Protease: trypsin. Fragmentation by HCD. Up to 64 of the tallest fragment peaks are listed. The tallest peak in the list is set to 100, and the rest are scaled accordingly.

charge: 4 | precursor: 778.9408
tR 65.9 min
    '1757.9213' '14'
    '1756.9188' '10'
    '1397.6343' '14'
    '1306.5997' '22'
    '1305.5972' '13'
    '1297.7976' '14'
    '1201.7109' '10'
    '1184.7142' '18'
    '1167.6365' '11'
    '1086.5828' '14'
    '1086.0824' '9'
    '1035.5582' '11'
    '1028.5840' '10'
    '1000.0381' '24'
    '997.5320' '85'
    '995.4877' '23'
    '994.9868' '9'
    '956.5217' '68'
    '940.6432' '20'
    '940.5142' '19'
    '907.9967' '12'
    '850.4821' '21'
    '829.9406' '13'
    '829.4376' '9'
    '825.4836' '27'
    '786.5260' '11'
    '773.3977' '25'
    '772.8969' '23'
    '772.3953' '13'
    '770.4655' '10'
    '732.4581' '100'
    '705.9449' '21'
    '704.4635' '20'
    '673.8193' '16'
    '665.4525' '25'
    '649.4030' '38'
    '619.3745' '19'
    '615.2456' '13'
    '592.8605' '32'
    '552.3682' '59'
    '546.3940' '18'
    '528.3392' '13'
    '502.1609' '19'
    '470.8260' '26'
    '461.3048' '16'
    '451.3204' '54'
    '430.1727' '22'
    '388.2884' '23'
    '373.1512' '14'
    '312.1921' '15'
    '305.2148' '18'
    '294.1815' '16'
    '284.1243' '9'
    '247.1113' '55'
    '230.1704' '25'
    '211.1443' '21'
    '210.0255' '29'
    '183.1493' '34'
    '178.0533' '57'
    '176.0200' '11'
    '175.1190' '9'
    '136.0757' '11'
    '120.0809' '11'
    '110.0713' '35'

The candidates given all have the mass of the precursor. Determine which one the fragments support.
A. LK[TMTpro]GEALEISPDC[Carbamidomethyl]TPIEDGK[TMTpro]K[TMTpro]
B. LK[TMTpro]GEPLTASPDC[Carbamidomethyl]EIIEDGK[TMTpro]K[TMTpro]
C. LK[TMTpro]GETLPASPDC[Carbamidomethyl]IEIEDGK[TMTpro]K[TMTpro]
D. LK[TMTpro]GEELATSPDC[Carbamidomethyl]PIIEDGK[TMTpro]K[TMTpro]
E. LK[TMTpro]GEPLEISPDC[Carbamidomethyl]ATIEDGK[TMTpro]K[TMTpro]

B: LK[TMTpro]GEPLTASPDC[Carbamidomethyl]EIIEDGK[TMTpro]K[TMTpro]. Per candidate, the matched b and y ions number 10 for A, 19 for B, 17 for C, 12 for D and 11 for E.

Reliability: 0.99
Peak assignments: 284.1243 -> GEP internal; 294.1815 -> PLT-H2O internal; 305.2148 -> whole tag; 312.1921 -> PLT internal; 451.3204 -> y1; 470.8260 -> y3++; 502.1609 -> PDC[Carbamidomethyl]E internal; 528.3392 -> y4++; 546.3940 -> b2; 592.8605 -> y5++; 615.2456 -> PDC[Carbamidomethyl]EI internal; 619.3745 -> K[TMTpro]GE internal; 649.4030 -> y6++; 704.4635 -> a4; 705.9449 -> y7++; 732.4581 -> b4; 770.4655 -> y8++; 850.4821 -> y9++; 907.9967 -> y10++; 940.6432 -> y3; 956.5217 -> y11++; 1000.0381 -> y12++; 1035.5582 -> y13++; 1086.0824 -> y14++; 1086.5828 -> y14++ M+1; 1184.7142 -> y5; 1201.7109 -> b9; 1297.7976 -> y6